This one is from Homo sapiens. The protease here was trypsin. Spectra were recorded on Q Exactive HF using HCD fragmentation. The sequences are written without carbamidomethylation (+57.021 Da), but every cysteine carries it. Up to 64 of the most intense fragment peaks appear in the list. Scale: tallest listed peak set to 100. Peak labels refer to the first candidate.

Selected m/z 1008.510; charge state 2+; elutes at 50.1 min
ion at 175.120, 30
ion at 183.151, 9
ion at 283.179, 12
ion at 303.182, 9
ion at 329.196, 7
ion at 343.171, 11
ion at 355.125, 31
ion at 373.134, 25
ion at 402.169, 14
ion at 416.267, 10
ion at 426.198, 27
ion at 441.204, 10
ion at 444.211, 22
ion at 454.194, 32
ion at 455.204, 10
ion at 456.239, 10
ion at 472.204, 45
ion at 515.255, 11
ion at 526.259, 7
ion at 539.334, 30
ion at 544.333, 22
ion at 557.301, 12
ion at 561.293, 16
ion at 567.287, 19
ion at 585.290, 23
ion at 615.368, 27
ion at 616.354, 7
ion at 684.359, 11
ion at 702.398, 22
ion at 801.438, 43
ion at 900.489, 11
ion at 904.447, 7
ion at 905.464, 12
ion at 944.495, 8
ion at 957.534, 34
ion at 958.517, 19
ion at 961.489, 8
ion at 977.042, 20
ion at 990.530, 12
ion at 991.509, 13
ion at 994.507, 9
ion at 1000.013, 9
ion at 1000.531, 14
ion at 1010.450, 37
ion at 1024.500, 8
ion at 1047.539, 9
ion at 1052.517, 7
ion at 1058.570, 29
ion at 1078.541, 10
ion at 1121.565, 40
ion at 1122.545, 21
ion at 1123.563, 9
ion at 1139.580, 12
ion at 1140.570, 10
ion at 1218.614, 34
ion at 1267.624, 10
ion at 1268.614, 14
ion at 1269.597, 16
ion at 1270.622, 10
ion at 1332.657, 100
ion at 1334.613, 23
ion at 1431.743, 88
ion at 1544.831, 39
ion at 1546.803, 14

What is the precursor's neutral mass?
Multiplying (m/z − 1.00728) by 2 gives a neutral mass of 2015.005 Da.

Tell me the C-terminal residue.
Residue: arginine (R).

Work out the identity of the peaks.
y1+ +R = 175.12 | y2+ +Q = 303.18 | y3+ +L = 416.27 | y5+ +GA = 544.33 | y6+ +A = 615.37 | y7+ +W = 801.44 | y8+ +V = 900.49 | y9+ +G = 957.53 | y10+ +T = 1058.57 | y11+ +C = 1218.61 | y12+ +N = 1332.66 | y13+ +V = 1431.74 | y14+ +I = 1544.83 | b4+ = 373.13 | b5+ +V = 472.20 | b6+ +I = 585.29 | b7+ +V = 684.36 | b4-H2O+ = 355.13 | b5-H2O+ = 454.19 | b6-H2O+ = 567.29 | a5+ = 444.21 | a6+ = 557.30 | parent-NH3++ = 1000.01

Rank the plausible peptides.
EGADVIVNCTGVWAGALQR
Est. probability: 0.99